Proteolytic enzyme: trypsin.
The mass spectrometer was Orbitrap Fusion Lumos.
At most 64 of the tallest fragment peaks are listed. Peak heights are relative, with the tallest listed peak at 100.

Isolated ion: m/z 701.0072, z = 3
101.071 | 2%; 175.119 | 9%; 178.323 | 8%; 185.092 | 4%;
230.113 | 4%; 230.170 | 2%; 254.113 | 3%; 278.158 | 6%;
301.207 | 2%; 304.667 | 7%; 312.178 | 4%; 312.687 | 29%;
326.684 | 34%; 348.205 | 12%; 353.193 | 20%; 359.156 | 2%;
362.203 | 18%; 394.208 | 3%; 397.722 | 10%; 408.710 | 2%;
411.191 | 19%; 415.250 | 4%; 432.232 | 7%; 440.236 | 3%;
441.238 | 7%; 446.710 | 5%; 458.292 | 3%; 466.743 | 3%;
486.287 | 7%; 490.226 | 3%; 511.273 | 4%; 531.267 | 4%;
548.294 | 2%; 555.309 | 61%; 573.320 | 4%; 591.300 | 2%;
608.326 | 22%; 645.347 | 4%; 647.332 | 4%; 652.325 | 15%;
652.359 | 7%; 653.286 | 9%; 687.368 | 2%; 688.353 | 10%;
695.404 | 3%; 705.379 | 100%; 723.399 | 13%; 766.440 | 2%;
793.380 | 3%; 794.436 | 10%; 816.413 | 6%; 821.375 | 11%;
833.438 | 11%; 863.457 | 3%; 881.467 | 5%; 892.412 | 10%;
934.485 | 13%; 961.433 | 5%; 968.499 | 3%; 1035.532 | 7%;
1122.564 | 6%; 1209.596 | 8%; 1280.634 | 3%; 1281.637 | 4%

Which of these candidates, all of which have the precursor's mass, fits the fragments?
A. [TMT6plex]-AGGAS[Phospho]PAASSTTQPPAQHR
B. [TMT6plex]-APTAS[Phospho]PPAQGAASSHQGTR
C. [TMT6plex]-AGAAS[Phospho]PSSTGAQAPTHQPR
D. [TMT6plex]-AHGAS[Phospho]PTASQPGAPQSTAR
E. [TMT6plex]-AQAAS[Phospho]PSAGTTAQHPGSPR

A

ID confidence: very high, 99%
Labelled peaks:
101.071: immonium Q
175.119: y1
230.113: internal TQ
230.170: cleaved tag
301.207: b1
304.667: y5++
312.178: y2
353.193: y6++
394.208: internal QPPA
408.710: y7-NH3++
415.250: b3
440.236: y3
458.292: a4
486.287: b4
511.273: y4
531.267: internal PPAQH
555.309: b5-H3PO4
591.300: y5-NH3
608.326: y5
652.359: b6-H3PO4
653.286: b5
688.353: y6-NH3
705.379: y6
723.399: b7-H3PO4
793.380: a7
794.436: b8-H3PO4
816.413: y7-NH3
821.375: b7
833.438: y7
881.467: b9-H3PO4
892.412: b8
934.485: y8
961.433: b9-H2O
968.499: b10-H3PO4
1035.532: y9
1122.564: y10
1209.596: y11
1280.634: y12
1281.637: y12 isotope